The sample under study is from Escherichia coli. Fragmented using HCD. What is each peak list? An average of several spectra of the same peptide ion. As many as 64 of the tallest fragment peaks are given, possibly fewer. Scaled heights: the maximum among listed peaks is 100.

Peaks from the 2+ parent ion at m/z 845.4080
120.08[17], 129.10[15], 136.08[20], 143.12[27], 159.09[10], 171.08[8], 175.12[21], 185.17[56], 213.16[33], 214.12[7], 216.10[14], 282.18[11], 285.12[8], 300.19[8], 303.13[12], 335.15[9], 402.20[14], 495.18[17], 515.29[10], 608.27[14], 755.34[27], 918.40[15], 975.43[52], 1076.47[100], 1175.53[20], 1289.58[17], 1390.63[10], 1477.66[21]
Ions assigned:
| m/z | ion |
|---|---|
| 175.12 | y1 |
| 335.15 | y2 |
| 495.18 | y3 |
| 608.27 | y4 |
| 755.34 | y5 |
| 918.40 | y6 |
| 975.43 | y7 |
| 1076.47 | y8 |
| 1175.53 | y9 |
| 1289.58 | y10 |
| 1390.63 | y11 |
| 1477.66 | y12 |
| 213.16 | b2 |
| 300.19 | b3 |
| 515.29 | b5 |
| 282.18 | b3-H2O |
| 185.17 | a2 |
| 214.12 | internal-NV |
| 216.10 | internal-TN |
| 285.12 | internal-STN-H2O |
| 303.13 | internal-STN |
| 402.20 | internal-STNV |
| 120.08 | immonium F |
| 136.08 | immonium Y |
Best candidate: VLSTNVTGYFLC[Carbamidomethyl]C[Carbamidomethyl]R
Estimated confidence: almost certain
Mods: carbamidomethylation on C12 and carbamidomethylation on C13 | Monoisotopic mass: 1688.8014 Da | Protein match: Uncharacterized oxidoreductase YgfF (ygfF, P52037) | Order not shown by the fragments: V1-L2